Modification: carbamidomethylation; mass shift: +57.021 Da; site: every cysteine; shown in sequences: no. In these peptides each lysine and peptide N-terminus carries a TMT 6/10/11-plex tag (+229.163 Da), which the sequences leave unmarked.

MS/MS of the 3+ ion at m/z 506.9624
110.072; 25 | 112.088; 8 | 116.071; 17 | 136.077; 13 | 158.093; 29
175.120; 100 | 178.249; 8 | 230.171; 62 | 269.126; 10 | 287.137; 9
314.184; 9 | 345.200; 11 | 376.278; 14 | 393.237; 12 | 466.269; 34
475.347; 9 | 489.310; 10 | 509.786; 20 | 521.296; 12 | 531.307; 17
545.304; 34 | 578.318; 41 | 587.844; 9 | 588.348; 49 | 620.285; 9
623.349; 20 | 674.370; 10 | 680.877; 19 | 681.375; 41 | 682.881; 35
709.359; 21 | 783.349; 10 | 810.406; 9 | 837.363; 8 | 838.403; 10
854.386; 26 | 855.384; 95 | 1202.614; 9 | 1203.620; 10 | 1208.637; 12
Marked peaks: immonium R-NH3 112.09, y(1)-NH3 158.09, y(1) 175.12, cleaved tag 230.17, y(3)-NH3 314.18, b(1) 345.20, b(4)^2 466.27, b(5)^2 509.79, b(6)^2 545.30, y(9)^2 587.84, y(6) 588.35, b(8)^2 623.35, internal-KNDS 674.37
Best hit: DKNDSAVGVR
Estimated probability: 99%
Monoisotopic mass: 1517.8567 Da
Mass error: +5.7 ppm
Share of listed intensity explained: 43%
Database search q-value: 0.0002
Protein match: Dimethylsulfoxide reductase, chain B (Dhaf_4569, B8FWS2)
Observed mass: 1517.865 Da

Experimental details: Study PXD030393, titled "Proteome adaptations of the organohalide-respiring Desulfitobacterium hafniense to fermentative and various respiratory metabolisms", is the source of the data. Sample from Desulfitobacterium hafniense DCB-2. Experimental condition: strain: DCB-2; material: cells; extract: OFF-Gel peptide fraction; fraction: 07. Cleavage enzyme: trypsin. Spectra were recorded on Orbitrap Fusion Lumos using HCD fragmentation.